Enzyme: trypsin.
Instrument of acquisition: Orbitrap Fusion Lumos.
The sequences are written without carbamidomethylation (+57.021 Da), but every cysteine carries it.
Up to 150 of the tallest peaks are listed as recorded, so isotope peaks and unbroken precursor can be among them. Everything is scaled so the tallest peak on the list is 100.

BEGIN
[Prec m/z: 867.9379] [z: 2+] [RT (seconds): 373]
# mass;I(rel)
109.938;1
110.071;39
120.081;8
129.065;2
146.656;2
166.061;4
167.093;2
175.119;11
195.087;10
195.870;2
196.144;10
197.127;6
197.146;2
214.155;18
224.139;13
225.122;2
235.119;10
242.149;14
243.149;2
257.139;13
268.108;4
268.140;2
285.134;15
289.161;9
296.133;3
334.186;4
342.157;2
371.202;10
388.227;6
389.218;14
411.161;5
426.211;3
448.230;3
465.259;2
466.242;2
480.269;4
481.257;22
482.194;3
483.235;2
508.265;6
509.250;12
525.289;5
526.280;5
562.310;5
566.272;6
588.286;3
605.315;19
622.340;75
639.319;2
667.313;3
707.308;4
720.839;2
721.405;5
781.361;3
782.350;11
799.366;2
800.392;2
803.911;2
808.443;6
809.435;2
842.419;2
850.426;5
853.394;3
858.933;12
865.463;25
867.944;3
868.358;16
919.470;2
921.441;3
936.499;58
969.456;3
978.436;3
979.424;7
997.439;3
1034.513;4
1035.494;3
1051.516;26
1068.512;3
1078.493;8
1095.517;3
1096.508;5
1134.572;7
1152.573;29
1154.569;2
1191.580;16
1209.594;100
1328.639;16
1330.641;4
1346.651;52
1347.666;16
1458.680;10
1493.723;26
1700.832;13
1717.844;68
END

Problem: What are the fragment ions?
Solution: 110.071 = immonium H, 120.081 = immonium F, 129.065 = int. AG, 167.093 = int. HG-CO, 175.119 = y1, 195.087 = int. HG, 197.127 = int. VP, 214.155 = a2, 224.139 = b2-H2O, 225.122 = b2-NH3, 235.119 = int. PH, 242.149 = b2, 257.139 = int. FH-CO, 285.134 = int. FH, 289.161 = y2, 296.133 = int. HGT, 334.186 = int. VPH, 342.157 = int. FHG, 371.202 = b3-H2O, 388.227 = y3, 389.218 = b3, 411.161 = int. HGTD, 448.230 = int. PHVN, 508.265 = b4-H2O, 509.250 = b4-NH3, 525.289 = y4, 526.280 = b4, 566.272 = b5-NH3, 605.315 = y5-NH3, 622.340 = y5, 667.313 = b6-NH3, 721.405 = y6, 781.361 = b7-H2O, 782.350 = b7-NH3, 799.366 = b7, 803.911 = y15(2+), 808.443 = y7, 858.933 = precursor-H2O(2+), 865.463 = y8, 919.470 = y9-NH3, 936.499 = y9, 997.439 = b10-NH3, 1051.516 = y10, 1095.517 = b11-H2O, 1096.508 = b11-NH3, 1134.572 = y11-H2O, 1152.573 = y11, 1191.580 = y12-H2O, 1209.594 = y12, 1328.639 = y13-H2O, 1346.651 = y13, 1347.666 = y13 M+1, 1493.723 = y14

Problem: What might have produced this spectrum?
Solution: QLFHGTDAGSVPHVNR 99%